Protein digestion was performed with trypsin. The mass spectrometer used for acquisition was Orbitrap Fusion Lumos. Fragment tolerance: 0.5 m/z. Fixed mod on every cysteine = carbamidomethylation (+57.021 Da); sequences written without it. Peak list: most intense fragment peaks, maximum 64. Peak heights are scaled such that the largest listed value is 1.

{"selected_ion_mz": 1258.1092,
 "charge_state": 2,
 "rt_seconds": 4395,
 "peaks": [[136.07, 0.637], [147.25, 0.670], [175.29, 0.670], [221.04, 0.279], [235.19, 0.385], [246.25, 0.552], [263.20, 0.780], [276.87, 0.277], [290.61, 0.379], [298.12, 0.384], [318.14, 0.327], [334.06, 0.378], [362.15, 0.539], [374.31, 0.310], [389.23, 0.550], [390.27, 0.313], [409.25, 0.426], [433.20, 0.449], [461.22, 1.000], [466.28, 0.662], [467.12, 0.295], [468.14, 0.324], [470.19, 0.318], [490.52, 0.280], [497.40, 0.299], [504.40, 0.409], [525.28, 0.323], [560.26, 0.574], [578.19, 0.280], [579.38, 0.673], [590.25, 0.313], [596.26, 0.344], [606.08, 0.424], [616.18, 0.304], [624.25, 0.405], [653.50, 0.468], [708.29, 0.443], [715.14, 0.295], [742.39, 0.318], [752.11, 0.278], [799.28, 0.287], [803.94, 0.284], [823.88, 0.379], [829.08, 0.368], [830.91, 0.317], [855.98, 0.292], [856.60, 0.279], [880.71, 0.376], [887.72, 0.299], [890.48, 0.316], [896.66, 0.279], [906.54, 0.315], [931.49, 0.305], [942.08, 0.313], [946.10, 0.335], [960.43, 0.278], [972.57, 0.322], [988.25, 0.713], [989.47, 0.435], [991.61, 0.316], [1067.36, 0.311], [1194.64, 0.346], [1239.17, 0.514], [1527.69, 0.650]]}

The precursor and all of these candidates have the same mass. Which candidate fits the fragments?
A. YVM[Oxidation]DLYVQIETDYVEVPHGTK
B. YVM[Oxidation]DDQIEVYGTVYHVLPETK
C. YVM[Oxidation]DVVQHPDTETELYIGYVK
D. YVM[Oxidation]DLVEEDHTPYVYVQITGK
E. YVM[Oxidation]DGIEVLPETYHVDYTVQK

The answer is C. Ion matches (b and y): 3 for A, 4 for B, 16 for C, 4 for D and 6 for E.

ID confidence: 0.99
Peaks accounted for: y1 at 147.25, a2 at 235.19, y2 at 246.25, b2 at 263.20, y3 at 409.25, y4 at 466.28, b4 at 525.28, y5 at 579.38, a5 at 596.26, b5 at 624.25, y6 at 742.39, b14²⁺ at 830.91, b15²⁺ or y15-H2O²⁺ at 887.72, a8 at 960.43, y13 at 1527.69